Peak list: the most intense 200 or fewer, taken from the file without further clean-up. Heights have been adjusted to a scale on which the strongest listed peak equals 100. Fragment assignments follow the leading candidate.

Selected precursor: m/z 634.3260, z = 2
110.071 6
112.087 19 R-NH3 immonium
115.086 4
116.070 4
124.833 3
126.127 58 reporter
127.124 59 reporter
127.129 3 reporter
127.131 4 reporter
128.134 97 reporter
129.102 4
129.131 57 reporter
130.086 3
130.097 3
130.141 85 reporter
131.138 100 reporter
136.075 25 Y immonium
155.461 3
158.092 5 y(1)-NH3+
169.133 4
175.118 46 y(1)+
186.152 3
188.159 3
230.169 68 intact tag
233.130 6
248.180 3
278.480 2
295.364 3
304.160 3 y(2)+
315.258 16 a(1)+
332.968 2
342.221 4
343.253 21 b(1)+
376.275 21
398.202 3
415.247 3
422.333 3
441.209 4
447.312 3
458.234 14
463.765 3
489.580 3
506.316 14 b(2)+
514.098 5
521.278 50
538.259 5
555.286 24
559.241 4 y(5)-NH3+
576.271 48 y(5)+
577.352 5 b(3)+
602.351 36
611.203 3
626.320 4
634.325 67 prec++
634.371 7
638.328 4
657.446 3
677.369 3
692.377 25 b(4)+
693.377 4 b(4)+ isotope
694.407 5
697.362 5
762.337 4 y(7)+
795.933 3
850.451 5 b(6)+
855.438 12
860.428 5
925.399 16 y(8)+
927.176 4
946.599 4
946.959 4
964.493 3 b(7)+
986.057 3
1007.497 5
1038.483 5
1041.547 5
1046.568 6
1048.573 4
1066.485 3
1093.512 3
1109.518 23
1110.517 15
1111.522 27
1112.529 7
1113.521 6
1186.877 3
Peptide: [TMT6plex]-LYADTGNER
How sure: 99%
Modified residues: a TMT 6/10/11-plex tag on the N-terminus; Elemental formula: C51[13C]4H87N14[15N]O19; Organism: Chlamydomonas reinhardtii; Measured neutral mass: 1266.637 Da; Residues whose order the peaks leave open: T5-G6

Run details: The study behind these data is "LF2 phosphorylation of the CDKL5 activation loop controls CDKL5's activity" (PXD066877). The analysed material came from Chlamydomonas reinhardtii. Sample conditions: method: TMT 6-plex, Q Exactive Plus. Digestion was done with trypsin. Fragmented using HCD.